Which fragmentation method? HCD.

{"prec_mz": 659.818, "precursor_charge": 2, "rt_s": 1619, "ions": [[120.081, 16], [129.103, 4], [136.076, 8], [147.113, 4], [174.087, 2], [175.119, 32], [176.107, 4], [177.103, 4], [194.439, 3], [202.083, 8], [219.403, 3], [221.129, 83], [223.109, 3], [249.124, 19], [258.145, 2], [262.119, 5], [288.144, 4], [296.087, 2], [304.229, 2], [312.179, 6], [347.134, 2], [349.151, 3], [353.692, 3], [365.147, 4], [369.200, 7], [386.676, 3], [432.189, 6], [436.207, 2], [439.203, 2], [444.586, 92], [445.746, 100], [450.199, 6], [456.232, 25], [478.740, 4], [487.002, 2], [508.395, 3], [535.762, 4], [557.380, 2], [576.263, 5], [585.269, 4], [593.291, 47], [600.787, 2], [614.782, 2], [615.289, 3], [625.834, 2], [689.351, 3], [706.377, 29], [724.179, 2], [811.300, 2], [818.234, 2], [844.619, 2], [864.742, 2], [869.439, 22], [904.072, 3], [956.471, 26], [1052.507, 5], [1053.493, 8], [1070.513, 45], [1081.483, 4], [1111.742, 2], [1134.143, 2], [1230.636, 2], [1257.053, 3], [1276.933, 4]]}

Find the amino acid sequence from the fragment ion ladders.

Precursor: m/z 659.818; charge: 2+; neutral mass: 1317.621 Da.

y series, read from the C-terminus, beginning at water plus a proton (19.018):
y1 175.119: +156.101 = R
y2 312.179: +137.060 = H
y3 369.200: +57.021 = G
y4 456.232: +87.032 = S
y5 593.291: +137.059 = H
y6 706.377: +113.086 = L/I
y7 869.439: +163.062 = Y
y8 956.471: +87.032 = S
y9 1070.513: +114.042 = N
Interval from the last y ion to the full peptide (MH+): 248.12 = a gap that may be F + T (this step gives no order)

Starting from a proton (1.007), the b series reads from the N-terminus:
b2 249.124: +248.117 = a gap that may be F + T (this step gives no order)
b4 450.199: +201.075 = a gap that may be N + S (this step gives no order)

From these steps alone: [248.117]NSYLHSGHR. Each L may be isoleucine.

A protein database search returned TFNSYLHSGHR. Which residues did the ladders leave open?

The gap of 248.117 is TF, calculated 248.116.
The whole peptide comes to 1317.621 Da, against 1317.621 measured.

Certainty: 99%
Marked peaks: 120.081 imm F | 136.076 imm Y | 174.087 internal NS-CO | 175.119 y1 | 202.083 internal NS | 221.129 a2 | 249.124 b2 | 262.119 internal FN | 288.144 y5-H2O(2+) | 312.179 y2 | 347.134 internal NSY-H2O | 349.151 internal FNS | 353.692 y6(2+) | 365.147 internal NSY | 369.200 y3 | 432.189 b4-H2O | 439.203 y4-NH3 | 450.199 b4 | 456.232 y4 | 478.740 y8(2+) | 535.762 y9(2+) | 576.263 y5-NH3 | 593.291 y5 | 600.787 y10-NH3(2+) | 689.351 y6-NH3 | 706.377 y6 | 869.439 y7 | 956.471 y8 | 1052.507 y9-H2O | 1053.493 y9-NH3 | 1070.513 y9